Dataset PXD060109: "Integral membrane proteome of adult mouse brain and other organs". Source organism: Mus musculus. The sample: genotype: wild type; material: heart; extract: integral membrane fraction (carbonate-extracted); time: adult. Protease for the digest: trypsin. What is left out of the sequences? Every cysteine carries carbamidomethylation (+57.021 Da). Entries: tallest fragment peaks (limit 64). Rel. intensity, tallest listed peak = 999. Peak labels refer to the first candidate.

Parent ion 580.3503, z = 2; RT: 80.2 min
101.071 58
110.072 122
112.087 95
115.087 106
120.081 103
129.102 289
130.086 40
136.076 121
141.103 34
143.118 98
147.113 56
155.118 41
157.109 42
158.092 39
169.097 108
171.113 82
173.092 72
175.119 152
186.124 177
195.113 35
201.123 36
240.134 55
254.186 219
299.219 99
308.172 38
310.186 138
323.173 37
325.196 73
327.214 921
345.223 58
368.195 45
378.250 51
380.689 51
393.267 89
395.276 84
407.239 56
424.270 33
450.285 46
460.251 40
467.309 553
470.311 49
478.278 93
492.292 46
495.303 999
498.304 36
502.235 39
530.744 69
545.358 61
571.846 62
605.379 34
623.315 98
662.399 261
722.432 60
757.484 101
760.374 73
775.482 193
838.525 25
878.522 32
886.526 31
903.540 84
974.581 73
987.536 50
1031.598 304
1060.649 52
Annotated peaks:
101.071	Q immonium
112.087	R-NH3 immonium
120.081	F immonium
157.109	y(1)-H2O
158.092	y(1)-NH3
169.097	b(2)-NH3
175.119	y(1)
186.124	b(2)
240.134	b(3)-NH3
368.195	b(4)-NH3
470.311	a(5)
492.292	y(4)
498.304	b(5)
605.379	y(5)
662.399	y(6)
775.482	y(7)
903.540	y(8)
974.581	y(9)
1031.598	y(10)
Sequence: KGAQLGLVAFR
Posterior probability: 99%
Chemical formula: C53H90N16O13
Theoretical neutral mass: 1158.6873 Da
Bonds covered: 8 of 10
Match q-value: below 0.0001
Source protein: Mitochondrial chaperone BCS1 (Bcs1l, Q9CZP5)
Taxon: Mus musculus